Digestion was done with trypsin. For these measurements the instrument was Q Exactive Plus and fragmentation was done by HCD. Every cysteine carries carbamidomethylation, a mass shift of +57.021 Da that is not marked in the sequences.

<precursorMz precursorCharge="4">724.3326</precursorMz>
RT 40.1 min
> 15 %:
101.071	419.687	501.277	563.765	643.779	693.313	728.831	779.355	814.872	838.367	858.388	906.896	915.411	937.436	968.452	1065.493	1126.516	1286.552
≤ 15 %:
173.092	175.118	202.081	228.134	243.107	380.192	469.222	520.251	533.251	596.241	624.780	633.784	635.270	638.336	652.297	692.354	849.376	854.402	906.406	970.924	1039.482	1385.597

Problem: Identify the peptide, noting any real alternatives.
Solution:
- LEHGTNADVQNSATAVCSANESHPQTR (prob. 99%)

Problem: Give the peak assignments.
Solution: 101.071 is immonium Q, 173.092 is internal AT, 175.118 is y1, 202.081 is internal NS, 228.134 is internal VQ, 243.107 is internal QN, 380.192 is b3, 419.687 is b8^2, 469.222 is b9^2, 501.277 is y4, 520.251 is y9^2, 533.251 is b10^2, 563.765 is y10^2, 624.780 is b12-H2O^2, 633.784 is b12^2, 638.336 is y5, 643.779 is y11^2, 652.297 is b6, 693.313 is y12^2, 728.831 is y13^2, 779.355 is y14^2, 814.872 is y15^2, 838.367 is b8, 854.402 is y7, 858.388 is y16^2, 906.406 is y17-H2O^2, 906.896 is y17-NH3^2, 915.411 is y17^2, 937.436 is b9, 968.452 is y8, 970.924 is y18-NH3^2, 1039.482 is y9, 1065.493 is b10, 1126.516 is y10, 1286.552 is y11

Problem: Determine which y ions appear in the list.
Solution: y1, y4, y5, y7, y8, y9, y10, y11, y12, y13, y14, y15, y16 and y17.

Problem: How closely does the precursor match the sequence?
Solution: Theoretical m/z = 724.3325, thus error = +0.1 ppm.

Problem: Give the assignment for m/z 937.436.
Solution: m/z 937.436 represents b9, namely the first 9 residues (LEHGTNADV), charge 1+.